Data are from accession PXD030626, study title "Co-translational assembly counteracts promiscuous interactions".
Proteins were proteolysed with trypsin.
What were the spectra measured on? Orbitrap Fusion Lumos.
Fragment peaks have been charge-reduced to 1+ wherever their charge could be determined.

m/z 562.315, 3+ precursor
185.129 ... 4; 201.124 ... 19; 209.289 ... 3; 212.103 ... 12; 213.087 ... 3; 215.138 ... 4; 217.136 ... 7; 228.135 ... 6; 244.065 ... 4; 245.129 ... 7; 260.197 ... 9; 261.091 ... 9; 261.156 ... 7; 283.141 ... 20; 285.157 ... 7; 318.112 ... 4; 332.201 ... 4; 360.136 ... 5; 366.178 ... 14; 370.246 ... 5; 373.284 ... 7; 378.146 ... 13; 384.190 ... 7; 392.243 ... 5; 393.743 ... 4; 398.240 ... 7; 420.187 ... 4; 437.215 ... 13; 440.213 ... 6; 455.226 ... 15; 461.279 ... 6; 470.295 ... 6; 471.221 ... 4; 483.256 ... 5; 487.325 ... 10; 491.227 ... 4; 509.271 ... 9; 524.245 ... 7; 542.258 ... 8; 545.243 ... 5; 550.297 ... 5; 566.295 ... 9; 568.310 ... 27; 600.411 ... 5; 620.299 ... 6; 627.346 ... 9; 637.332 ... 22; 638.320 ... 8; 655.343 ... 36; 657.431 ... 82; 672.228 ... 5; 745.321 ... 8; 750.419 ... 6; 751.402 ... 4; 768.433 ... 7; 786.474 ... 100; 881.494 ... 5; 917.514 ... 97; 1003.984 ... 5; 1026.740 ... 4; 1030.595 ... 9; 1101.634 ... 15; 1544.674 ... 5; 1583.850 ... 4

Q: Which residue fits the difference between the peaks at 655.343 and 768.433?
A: The two peaks differ by 113.090; this matches leucine or isoleucine (L/I), residue mass 113.084.

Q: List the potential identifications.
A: LSPNATAIMEGLNLLK - 0.99

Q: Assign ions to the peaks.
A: 185.129 = int(AI), 201.124 = b2, 212.103 = int(PN), 228.135 = int(LN), 260.197 = y2, 261.091 = int(ME), 283.141 = int(PNA), 285.157 = int(GLN), 318.112 = int(MEG), 373.284 = y3, 384.190 = int(PNAT), 393.743 = y7^2+, 398.240 = int(GLNL), 455.226 = int(PNATA), 470.295 = y4-NH3, 483.256 = b5, 487.325 = y4, 566.295 = b6-H2O, 568.310 = int(PNATAI), 600.411 = y5, 627.346 = a7, 637.332 = b7-H2O, 638.320 = b7-NH3, 655.343 = b7, 657.431 = y6, 750.419 = b8-H2O, 751.402 = b8-NH3, 768.433 = b8, 786.474 = y7, 917.514 = y8, 1030.595 = y9, 1101.634 = y10

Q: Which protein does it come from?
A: Midasin (MDN1, Q12019), residues 2123 to 2138.

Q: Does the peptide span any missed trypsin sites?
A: No.

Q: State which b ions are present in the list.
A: b2, b5, b7 and b8.